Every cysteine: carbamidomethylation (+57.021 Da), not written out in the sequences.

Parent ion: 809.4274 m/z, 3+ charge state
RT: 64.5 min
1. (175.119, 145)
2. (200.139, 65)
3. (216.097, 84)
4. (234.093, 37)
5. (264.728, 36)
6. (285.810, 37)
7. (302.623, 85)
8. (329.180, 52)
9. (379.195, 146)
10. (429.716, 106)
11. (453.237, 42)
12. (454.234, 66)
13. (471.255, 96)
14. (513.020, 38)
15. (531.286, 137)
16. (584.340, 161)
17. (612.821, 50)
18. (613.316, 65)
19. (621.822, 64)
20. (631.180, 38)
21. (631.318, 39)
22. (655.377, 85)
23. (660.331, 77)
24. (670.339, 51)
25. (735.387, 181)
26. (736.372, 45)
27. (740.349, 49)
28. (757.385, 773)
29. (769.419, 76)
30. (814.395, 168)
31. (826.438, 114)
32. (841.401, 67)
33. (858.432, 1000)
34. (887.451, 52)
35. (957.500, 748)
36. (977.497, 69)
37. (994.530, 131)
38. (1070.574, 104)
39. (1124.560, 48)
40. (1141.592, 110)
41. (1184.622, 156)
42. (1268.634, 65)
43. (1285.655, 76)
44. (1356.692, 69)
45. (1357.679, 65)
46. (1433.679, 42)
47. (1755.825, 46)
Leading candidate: KENVLANGPAFTNLVTPENLER (prob. 0.99)
Formula: C106H172N30O35
Theoretical neutral mass: 2425.2601 Da
Error: +0.1 ppm
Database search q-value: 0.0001
Protein's organism: Aspergillus brasiliensis
Residues whose order the peaks leave open: K1-V4, P9-A10, N19-E21
Assigned peaks:
mz,ion
858.432,y7
757.385,y6
957.500,y8
735.387,b14^2+
584.340,b5
1184.622,y10
379.195,y6^2+
175.119,y1
531.286,y4
994.530,b10
826.438,b8
1141.592,b11
429.716,y7^2+
1070.574,y9
471.255,b4
655.377,b6
216.097,int. TN
660.331,y5
1285.655,y11
769.419,b7
1356.692,b13
977.497,b10-17
841.401,y7-17
454.234,b4-17
613.316,b12-17^2+
1268.634,y11-17
621.822,b12^2+
329.180,int. TNL
670.339,b13-17^2+
612.821,b12-18^2+
740.349,y6-17
1124.560,b11-17
453.237,b4-18

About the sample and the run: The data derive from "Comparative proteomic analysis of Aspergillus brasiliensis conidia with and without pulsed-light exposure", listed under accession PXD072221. The analysed material came from Aspergillus brasiliensis CBS 101740. Sample conditions: strain: CBS 101740; material: conidia; treatment: pulsed light; dose: 1.24 J/cm2. The protein sample was treated with trypsin for digestion. Tandem mass spectra were obtained on Q Exactive HF.